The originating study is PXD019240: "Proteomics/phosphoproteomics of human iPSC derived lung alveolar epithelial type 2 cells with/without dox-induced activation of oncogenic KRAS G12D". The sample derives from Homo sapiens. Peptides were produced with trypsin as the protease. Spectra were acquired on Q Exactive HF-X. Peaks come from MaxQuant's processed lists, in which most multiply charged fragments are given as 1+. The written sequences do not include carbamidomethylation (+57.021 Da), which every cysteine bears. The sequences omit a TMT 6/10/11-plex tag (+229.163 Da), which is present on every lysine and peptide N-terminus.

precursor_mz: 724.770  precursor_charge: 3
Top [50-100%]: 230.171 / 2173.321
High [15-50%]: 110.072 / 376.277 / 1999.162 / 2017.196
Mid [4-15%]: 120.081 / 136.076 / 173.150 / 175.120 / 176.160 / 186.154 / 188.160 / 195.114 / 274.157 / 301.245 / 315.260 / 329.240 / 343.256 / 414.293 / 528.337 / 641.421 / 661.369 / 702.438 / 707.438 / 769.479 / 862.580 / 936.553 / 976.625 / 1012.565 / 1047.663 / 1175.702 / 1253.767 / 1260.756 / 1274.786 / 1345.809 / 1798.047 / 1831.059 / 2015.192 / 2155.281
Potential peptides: {"IANLQENLANKEK": "confident"}
Molecular formula: C87[13C]12H169N22[15N]3O28
Theoretical neutral mass: 2171.2883 Da
Matched intensity: 42%
Backbone bonds with an ion: 11 of 12
Protein: Centrosomal protein of 135 kDa (CEP135, Q66GS9)
Position in protein: 750-762
Species: Homo sapiens
Measured neutral mass: 2171.288 Da
Residues the ladder does not order: K11-E12
Interpreted peaks:
mz,ion
230.171,whole tag
376.277,y1
343.256,b1
528.337,b3
315.260,a1
1047.663,y5
414.293,b2
641.421,b4
976.625,y4
1012.565,b7
769.479,b5
1274.786,y7
862.580,y3